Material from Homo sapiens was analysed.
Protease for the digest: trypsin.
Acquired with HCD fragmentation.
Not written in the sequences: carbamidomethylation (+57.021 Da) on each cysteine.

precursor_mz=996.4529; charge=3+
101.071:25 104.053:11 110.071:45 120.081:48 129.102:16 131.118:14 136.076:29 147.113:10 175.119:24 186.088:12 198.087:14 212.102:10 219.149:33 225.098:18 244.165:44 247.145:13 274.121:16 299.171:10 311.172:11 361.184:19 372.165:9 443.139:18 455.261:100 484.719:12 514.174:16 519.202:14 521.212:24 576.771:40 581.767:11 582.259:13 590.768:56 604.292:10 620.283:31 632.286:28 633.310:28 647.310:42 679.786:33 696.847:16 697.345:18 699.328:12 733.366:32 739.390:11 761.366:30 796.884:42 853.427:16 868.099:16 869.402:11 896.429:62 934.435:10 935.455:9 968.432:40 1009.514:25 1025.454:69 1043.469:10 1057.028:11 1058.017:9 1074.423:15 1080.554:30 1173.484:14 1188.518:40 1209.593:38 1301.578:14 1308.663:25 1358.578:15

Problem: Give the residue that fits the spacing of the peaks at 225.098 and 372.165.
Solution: Between the peaks lies a gap of 147.067, matching phenylalanine (F), for which the residue mass is 147.068.

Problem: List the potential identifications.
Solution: SHFM(+15.99)LPDDDVQGIQSLYGPGDEDPNPK [0.99]

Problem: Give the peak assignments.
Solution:
mz,ion
147.113,y1 +K
244.165,y2 +P
455.261,y4 +PN
699.328,y6 +ED
968.432,y9 +PGD
484.719,y9 2+
1025.454,y10 +G
1188.518,y11 +Y
225.098,b2 +SH
372.165,b3 +F
519.202,b4 +M(+15.99)
632.286,b5 +L
1074.423,b9
1173.484,b10 +V
1358.578,b12 +QG
679.786,b12 2+
129.102,y1-H2O
604.292,a5
186.088,internal QG
212.102,internal PN
299.171,internal QGI
443.139,internal PDDD
514.174,internal PGDED
101.071,imm(Q)
104.053,imm(M)
110.071,imm(H)
120.081,imm(F)
136.076,imm(Y)

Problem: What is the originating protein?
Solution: Collagenase 3 (MMP13, P45452), residues 250 to 276.

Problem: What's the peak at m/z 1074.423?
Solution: mz=1074.423; ion=b9; description=the first 9 residues (SHFMLPDDD), charge 1+

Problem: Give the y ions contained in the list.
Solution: y1, y2, y4, y6, y9, y10 and y11.